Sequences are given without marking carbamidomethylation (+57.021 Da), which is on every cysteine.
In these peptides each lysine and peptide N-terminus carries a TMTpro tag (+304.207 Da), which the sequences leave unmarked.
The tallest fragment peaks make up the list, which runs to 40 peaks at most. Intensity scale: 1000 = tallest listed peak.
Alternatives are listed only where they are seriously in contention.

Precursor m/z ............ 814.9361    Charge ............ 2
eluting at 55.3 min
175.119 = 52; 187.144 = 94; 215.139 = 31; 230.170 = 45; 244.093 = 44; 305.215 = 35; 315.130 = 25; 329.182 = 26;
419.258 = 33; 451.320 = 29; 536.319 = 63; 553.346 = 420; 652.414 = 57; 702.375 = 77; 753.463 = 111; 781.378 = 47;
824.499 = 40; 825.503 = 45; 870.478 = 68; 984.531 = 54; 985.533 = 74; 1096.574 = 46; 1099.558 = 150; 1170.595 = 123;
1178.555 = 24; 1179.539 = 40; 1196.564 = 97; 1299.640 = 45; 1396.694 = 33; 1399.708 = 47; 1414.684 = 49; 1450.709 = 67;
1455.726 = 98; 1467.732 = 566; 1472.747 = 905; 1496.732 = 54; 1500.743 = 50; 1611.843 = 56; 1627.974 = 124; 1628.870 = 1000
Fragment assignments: 451.32 y1 +K | 1096.57 y6 | 419.26 b1 +N | 781.38 b4 +NPE[+21.9819] | 1178.56 b7 +PWN | 1628.87 p | 305.22 whole tag
First choice: NNPEPWNK with a sodium ion in place of a proton (+21.982 Da); the site is not settled (prob. 40%) / something else (prob. 60%)
Observed mass: 1627.858 Da

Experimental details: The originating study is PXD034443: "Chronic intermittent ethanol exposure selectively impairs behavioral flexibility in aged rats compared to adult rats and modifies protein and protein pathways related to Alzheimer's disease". Sampled organism(s): Rattus norvegicus. Sample conditions: material: hippocampus; time: young adult (8 weeks old at start); tmt mix: ethanol gavage and water gavage rats; fraction: 2. The protease used was trypsin. Data acquired on Q Exactive HF.